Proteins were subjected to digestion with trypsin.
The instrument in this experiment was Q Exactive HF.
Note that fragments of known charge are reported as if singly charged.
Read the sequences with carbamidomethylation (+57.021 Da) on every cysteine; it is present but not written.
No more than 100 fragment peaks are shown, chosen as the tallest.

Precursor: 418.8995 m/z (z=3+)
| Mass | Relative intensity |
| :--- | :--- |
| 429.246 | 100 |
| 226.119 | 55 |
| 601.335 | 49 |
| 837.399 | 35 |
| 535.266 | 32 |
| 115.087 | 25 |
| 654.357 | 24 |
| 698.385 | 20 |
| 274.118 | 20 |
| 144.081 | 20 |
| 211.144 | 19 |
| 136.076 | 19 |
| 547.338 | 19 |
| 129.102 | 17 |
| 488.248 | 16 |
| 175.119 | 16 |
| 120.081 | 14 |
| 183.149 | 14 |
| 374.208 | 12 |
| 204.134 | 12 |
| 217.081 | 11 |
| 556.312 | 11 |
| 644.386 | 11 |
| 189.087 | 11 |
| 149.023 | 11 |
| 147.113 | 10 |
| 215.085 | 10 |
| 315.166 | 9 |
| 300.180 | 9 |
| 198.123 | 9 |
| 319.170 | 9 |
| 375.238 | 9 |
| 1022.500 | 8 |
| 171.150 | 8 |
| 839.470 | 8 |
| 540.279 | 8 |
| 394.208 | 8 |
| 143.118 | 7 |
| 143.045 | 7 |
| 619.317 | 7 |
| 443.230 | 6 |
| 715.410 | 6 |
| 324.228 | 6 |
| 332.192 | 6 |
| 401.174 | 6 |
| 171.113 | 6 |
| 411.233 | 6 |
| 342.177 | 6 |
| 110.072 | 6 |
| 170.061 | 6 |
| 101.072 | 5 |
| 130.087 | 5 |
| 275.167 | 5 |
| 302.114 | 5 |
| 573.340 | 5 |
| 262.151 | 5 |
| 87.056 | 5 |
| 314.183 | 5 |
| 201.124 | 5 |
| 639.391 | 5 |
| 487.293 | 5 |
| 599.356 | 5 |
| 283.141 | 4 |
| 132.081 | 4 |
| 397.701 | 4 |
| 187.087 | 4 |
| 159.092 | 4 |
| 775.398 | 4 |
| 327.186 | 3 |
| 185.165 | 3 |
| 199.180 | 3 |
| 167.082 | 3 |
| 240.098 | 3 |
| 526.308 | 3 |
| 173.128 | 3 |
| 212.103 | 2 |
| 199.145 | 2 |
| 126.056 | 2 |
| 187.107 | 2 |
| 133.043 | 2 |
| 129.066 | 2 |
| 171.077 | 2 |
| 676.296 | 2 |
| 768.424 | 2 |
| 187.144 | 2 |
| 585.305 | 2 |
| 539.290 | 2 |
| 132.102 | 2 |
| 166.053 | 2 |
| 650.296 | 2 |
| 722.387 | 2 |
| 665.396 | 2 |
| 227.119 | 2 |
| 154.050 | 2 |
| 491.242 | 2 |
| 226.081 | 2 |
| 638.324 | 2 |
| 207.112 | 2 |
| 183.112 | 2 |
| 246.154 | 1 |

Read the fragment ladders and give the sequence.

Converting the precursor at m/z 418.8995 (3+) to neutral mass gives 1253.677 Da.

y ladder as read from the C-terminus, with water plus a proton (19.018) as the base:
y1 147.113: +128.095 = K
y2 204.134: +57.021 = G
y3 332.192: +128.058 = Q
y4 429.246: +97.054 = P
y6 654.357: +225.111 = possibly P + Q (order not shown)
The whole peptide (MH+) lies 600.33 above the last y ion, matching residues left unassigned

Starting from a proton (1.007), the b series reads from the N-terminus:
b2 211.144: +210.137 = possibly L/I + P (order not shown)
b3 324.228: +113.084 = L/I
b4 487.293: +163.065 = Y
b5 601.335: +114.042 = N
b6 698.385: +97.050 = P

Across the two ladders, b 698.385 to the complement of y 429.246: 128.06 = Q

These singly charged ions give only part of the sequence: <210.137>LYNPQPQGK. L = Leu or Ile.

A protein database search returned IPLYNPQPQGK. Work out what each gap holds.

The gap of 210.137 is IP, calculated 210.137.
Total: 1253.677 Da calculated, 1253.677 Da from the precursor.

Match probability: 99%
Peak labels: {"429.246": "y4", "601.335": "b5", "654.357": "y6", "698.385": "b6", "211.144": "b2", "136.076": "immonium Y", "129.102": "y1-H2O", "488.248": "internal PLYN", "183.149": "a2", "374.208": "internal PLY", "204.134": "y2", "147.113": "y1", "315.166": "y3-NH3", "319.170": "y6-NH3++", "540.279": "y5-NH3", "324.228": "b3", "332.192": "y3", "411.233": "y4-H2O", "101.072": "immonium Q", "130.087": "y1-NH3", "573.340": "a5", "87.056": "immonium N", "314.183": "y3-H2O", "487.293": "b4", "283.141": "internal PQG", "187.107": "y2-NH3", "585.305": "internal PLYNP"}